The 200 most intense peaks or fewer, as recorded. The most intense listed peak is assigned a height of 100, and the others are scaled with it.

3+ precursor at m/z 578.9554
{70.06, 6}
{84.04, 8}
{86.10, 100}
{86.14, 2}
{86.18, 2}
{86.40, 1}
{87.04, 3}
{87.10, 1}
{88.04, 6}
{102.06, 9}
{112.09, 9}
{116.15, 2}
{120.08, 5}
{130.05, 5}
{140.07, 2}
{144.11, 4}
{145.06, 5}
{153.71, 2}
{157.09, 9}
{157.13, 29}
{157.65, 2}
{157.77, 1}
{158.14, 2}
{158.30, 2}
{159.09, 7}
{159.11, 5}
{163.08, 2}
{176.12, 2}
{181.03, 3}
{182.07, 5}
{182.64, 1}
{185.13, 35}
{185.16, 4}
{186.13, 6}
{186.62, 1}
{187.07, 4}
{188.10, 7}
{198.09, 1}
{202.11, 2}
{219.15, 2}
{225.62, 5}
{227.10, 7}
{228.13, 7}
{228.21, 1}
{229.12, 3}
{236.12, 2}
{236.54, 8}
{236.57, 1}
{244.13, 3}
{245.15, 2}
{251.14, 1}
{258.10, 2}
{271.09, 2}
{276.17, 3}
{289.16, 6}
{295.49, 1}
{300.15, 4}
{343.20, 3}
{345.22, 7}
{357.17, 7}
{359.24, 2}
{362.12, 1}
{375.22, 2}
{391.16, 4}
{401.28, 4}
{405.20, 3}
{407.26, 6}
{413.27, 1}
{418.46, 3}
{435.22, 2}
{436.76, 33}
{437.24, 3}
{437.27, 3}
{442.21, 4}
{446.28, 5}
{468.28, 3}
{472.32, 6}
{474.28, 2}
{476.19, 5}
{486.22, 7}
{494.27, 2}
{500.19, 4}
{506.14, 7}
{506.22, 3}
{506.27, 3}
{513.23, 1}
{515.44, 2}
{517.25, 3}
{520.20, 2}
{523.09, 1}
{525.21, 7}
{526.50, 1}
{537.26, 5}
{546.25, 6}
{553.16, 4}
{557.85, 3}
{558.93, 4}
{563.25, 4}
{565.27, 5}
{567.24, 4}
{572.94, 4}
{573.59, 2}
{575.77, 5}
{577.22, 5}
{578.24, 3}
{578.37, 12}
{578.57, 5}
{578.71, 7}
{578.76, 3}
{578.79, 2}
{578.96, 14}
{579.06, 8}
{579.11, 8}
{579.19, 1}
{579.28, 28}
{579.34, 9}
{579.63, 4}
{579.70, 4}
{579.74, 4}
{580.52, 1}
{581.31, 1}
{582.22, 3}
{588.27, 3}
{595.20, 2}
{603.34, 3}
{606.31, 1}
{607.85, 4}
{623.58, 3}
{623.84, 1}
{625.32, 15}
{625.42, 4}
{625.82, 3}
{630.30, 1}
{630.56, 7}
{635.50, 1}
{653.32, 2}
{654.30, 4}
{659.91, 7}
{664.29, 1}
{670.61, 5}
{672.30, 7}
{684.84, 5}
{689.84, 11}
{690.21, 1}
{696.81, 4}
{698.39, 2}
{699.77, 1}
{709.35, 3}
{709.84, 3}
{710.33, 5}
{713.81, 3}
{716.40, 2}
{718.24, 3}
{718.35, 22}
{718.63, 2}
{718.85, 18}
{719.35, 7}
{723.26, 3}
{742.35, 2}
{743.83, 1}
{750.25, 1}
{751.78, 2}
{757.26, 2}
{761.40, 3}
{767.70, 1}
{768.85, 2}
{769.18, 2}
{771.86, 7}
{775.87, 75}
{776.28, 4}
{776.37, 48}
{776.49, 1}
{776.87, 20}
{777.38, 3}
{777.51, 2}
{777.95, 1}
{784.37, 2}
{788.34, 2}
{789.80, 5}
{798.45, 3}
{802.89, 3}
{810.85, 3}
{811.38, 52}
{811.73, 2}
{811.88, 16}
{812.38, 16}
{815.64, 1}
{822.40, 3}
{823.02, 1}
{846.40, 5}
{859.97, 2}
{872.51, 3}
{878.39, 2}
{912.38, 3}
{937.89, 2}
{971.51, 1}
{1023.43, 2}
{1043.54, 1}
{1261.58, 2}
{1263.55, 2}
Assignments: 474.28: y3; 872.51: y6; 436.76: y6^2; 494.27: y7^2; 625.32: y9^2; 689.84: y10^2; 718.35: y11^2; 775.87: y12^2; 811.38: y13^2; 185.13: b2; 357.17: b4; 486.22: b5; 1261.58: b11; 709.35: y11-H2O^2; 709.84: y11-NH3^2; 771.86: b13-H2O^2; 157.13: a2; 572.94: parent-H2O^3; 229.12: internal DL; 84.04: imm. E-H2O; 86.10: imm. L/I; 112.09: imm. R-NH3; 120.08: imm. F; 159.09: imm. W; 158.14: a2 iso1; 186.13: b2 iso1; 718.85: y11^2 iso1; 719.35: y11^2 iso2; 776.37: y12^2 iso1; 776.87: y12^2 iso2; 811.88: y13^2 iso1; 812.38: y13^2 iso2
Putative peptide: IADGEFDDLREWLR [very likely, 90%]
Elemental formula: C77H115N21O25 | Matched intensity: 50% | Source protein: Metal-dependent carboxypeptidase (HFX_0384, I3R1L0) | Residues: 446-459 | Organism: Haloferax mediterranei | Precursor neutral mass: 1733.844 Da | Stretches of unproven order: F6-D7, L9-E11, W12-R14

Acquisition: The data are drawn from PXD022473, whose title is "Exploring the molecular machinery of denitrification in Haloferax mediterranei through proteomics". The sample analysed here came from Haloferax mediterranei ATCC 33500. Recorded for this sample: strain: R-4 (ATCC 33500); material: membrane fraction (detergent micelles); genotype: wild type; treatment: anaerobic with 50 mM nitrate (denitrifying); time: 6 days anaerobic incubation; medium: 20% salt water with 0.5% yeast extract; extract: Triton X-100 solubilised membrane proteins; method: reversed-phase peptide LC, positive ESI QTOF, Auto MS/MS. The proteins had been digested by trypsin. Acquired with CID fragmentation.